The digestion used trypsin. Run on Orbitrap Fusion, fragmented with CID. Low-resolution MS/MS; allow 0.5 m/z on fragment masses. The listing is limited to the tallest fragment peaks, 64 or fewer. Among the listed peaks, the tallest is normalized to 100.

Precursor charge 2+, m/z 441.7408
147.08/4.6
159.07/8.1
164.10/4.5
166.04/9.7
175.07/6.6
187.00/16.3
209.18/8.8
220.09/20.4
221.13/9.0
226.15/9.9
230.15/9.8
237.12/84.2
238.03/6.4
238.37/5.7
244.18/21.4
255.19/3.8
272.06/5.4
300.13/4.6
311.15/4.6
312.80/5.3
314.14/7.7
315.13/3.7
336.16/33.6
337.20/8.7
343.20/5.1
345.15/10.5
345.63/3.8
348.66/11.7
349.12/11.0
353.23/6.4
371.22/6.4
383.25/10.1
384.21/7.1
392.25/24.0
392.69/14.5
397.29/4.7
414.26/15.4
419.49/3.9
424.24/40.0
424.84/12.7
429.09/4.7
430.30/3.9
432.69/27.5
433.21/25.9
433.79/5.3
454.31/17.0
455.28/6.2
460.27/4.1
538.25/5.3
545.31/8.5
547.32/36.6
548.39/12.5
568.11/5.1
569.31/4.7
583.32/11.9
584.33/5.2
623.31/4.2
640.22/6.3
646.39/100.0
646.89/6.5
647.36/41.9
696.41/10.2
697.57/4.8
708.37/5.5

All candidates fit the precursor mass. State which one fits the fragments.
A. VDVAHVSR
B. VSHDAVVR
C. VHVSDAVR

Answer: C (VHVSDAVR).

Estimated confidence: 99%
Annotated peaks:
y1 175.07
a2 209.18
b2 237.12
b3 336.16
y3 345.15
y7^2 392.25
precursor-H2O^2 432.69
y4 460.27
b5 538.25
y5 547.32
y5 M+1 548.39
y6 646.39
b7 708.37